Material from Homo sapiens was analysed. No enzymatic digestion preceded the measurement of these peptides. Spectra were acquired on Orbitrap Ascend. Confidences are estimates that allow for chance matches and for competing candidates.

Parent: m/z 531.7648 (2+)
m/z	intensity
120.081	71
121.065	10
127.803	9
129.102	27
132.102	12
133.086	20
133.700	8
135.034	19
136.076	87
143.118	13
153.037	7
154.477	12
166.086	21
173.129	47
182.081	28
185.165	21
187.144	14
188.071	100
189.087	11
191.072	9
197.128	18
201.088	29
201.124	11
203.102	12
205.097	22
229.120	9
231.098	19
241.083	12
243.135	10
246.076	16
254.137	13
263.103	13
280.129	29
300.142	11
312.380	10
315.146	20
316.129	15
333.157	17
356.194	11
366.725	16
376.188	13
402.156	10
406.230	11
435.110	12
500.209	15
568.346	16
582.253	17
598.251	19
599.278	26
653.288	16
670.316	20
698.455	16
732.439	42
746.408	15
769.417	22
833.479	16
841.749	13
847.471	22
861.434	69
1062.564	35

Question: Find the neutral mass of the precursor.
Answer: The neutral mass is 1061.515 Da, from (m/z − 1.00728) × 2.

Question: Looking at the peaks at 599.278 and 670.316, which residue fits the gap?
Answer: Observed 71.038, residue mass 71.037, matched to alanine (A).

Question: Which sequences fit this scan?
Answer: QEQNVALNF
Confidence: 99%

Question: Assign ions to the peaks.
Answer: imm F = 120.081 | y1 = 166.086 | b2-NH3 = 241.083 | y2-NH3 = 263.103 | y2 = 280.129 | y3-NH3 = 376.188 | b4 = 500.209 | b5-NH3 = 582.253 | b5 = 599.278 | b6-NH3 = 653.288 | b6 = 670.316

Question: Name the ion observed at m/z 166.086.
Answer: m/z 166.086 is assigned as y1, that is, the last residue (F), charge 1+.

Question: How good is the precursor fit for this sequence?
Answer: Calculated m/z: 531.7644; error: +0.8 ppm.